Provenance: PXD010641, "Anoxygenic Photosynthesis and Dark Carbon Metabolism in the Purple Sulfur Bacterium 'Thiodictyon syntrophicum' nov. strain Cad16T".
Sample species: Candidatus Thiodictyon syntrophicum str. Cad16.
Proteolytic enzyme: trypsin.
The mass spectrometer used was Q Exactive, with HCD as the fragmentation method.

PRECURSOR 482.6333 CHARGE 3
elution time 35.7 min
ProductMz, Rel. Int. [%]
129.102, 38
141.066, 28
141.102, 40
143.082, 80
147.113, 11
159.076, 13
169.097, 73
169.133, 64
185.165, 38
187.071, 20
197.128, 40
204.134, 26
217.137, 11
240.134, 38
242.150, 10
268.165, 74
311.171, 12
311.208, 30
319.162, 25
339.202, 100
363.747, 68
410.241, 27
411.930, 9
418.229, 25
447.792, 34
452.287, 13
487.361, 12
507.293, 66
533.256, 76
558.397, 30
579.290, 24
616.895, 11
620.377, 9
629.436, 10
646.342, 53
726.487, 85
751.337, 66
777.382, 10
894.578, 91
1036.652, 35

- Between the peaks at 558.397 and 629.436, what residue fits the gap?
  It works out to 71.039, which fits alanine (A) (residue mass 71.037).

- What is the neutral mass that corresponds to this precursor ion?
  1444.878 Da, which is the difference m/z − 1.00728 multiplied by 3.

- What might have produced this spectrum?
  AAAPVAAPAPAAVIKK
Chance of being right: 99%

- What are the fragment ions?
  147.11 [y1] | 487.36 [y4] | 558.40 [y5] | 629.44 [y6] | 726.49 [y7] | 363.75 [y7++] | 894.58 [y9] | 447.79 [y9++] | 1036.65 [y11] | 616.90 [y13++] | 143.08 [b2] | 311.17 [b4] | 410.24 [b5] | 129.10 [y1-H2O] | 240.13 [int(AAP)] | 242.15 [int(VAA)] | 268.17 [int(APV)] | 339.20 [int(AAPV)] | 452.29 [int(PAAVI)] | 507.29 [int(PVAAPA)]
Probably co-isolated: ADMIDVDGK, 2+, precursor 482.23. Ions: 187.07 [b2] | 204.13 [y2] | 319.16 [y3] | 418.23 [y4] | 533.26 [y5] | 646.34 [y6] | 777.38 [y7]